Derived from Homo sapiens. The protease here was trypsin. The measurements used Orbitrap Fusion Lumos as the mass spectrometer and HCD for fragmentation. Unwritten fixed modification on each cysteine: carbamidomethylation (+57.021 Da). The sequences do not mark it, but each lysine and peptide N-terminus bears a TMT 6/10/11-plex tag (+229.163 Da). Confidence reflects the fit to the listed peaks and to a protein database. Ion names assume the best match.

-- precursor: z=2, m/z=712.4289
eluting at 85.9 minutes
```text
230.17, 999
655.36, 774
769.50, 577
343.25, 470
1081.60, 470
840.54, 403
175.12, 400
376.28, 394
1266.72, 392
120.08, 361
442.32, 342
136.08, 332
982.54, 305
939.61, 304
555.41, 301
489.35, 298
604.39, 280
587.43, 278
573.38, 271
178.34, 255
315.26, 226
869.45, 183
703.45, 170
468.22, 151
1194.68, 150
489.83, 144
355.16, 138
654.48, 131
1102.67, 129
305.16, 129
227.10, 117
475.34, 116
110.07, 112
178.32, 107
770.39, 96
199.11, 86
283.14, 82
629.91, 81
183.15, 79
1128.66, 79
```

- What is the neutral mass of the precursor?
  1422.843 Da, obtained as 2 × (m/z − 1.00728).

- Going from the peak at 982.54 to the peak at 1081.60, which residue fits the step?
  It works out to 99.06, which fits valine (V) (residue mass 99.07).

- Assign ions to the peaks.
  F immonium = 120.08, Y immonium = 136.08, y1 = 175.12, tag ion = 230.17, y2-NH3 = 305.16, a1 = 315.26, b1 = 343.25, b2 = 442.32, y3-NH3 = 468.22, b3 = 555.41, b4 = 654.48, y5 = 655.36, b5 = 769.50, y6 = 770.39, b6 = 840.54, y7 = 869.45, b7 = 939.61, y8 = 982.54, y9 = 1081.60, b8 = 1102.67

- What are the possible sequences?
  1. LVLVN[Deamidated]AVYFR (0.99)